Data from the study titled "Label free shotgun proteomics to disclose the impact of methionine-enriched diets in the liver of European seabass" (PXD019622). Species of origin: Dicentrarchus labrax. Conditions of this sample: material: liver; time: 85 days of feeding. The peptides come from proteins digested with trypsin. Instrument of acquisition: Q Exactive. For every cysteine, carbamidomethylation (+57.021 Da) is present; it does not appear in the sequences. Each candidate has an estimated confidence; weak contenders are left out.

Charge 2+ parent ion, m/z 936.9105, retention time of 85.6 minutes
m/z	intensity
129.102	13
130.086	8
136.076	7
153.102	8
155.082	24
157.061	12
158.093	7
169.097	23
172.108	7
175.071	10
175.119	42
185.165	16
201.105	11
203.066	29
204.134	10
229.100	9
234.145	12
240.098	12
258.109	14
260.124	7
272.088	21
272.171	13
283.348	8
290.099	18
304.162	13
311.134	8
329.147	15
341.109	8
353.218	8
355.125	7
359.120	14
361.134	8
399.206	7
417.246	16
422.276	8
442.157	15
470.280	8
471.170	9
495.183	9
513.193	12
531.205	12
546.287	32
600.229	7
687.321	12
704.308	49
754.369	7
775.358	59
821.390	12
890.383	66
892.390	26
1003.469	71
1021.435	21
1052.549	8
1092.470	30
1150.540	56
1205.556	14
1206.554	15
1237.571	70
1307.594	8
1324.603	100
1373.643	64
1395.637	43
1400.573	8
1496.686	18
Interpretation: SDSSTASSFLDNDELER, secure
Modifications: none
Elemental formula: C75H117N21O35
Protein: RNA binding motif protein 39b (LOC127377285, A0A8C4HCT9)
Organism: Dicentrarchus labrax
Stretches of unproven order: S1-D2, N12-D13
Assignments:
1324.603 → y11
1003.469 → y8
1237.571 → y10
890.383 → y7
775.358 → y6
1150.540 → y9
1395.637 → y12
175.119 → y1
546.287 → y4
203.066 → b2
272.088 → b3-H2O
1496.686 → y13
290.099 → b3
417.246 → y3
359.120 → b4-H2O
304.162 → y2
531.205 → b6-H2O
175.071 → a2
158.093 → y1-NH3
260.124 → STA internal